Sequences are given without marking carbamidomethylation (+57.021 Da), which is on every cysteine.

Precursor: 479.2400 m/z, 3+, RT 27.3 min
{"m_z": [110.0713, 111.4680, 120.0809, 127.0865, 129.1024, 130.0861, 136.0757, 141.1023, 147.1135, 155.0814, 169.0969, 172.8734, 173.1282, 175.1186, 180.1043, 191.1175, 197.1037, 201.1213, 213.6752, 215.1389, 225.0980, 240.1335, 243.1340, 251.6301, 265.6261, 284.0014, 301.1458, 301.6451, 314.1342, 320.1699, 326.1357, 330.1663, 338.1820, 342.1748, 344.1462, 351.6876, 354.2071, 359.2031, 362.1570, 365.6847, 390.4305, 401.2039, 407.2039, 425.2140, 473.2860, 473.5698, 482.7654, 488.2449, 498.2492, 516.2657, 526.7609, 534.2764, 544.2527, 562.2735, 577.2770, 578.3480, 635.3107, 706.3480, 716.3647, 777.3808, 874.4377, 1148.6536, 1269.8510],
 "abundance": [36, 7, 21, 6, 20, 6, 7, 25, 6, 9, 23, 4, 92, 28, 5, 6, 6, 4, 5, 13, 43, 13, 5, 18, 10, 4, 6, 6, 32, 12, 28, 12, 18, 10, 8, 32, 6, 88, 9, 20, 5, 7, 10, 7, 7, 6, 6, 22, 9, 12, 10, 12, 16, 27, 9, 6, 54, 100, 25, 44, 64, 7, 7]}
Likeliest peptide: SLHSHPAAFEPSR
Assignment confidence: 0.99
Close rivals: n/a
Modified residues: none
Error: -1.6 ppm
Bond coverage: 10 of 12
Protein match: Genetic suppressor element 1 (GSE1, Q14687)
Location: 604-616
Residues the ladder does not order: S1-L2, P11-S12
Marked peaks: imm. H (110.0713); imm. F (120.0809); internal PA-CO (141.1023); internal PA (169.0969); a2 (173.1282); y1 (175.1186); y3^2 (180.1043); internal HS-CO (197.1037); b2 (201.1213); internal HS (225.0980); internal PAA (240.1335); internal EPS (314.1342); b3-H2O (320.1699); b6^2 (330.1663); b3 (338.1820); y3-NH3 (342.1748); internal HSH-H2O (344.1462); y3 (359.2031); internal HSH (362.1570); b7^2 (365.6847); b8^2 (401.2039); b4-H2O (407.2039); b4 (425.2140); parent-NH3^3 (473.5698); y4 (488.2449); a5 (534.2764); b5-H2O (544.2527); b5 (562.2735); y5 (635.3107); y6 (706.3480); y7 (777.3808); y8 (874.4377)

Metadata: Source organism: Homo sapiens. Method used for fragmentation: HCD.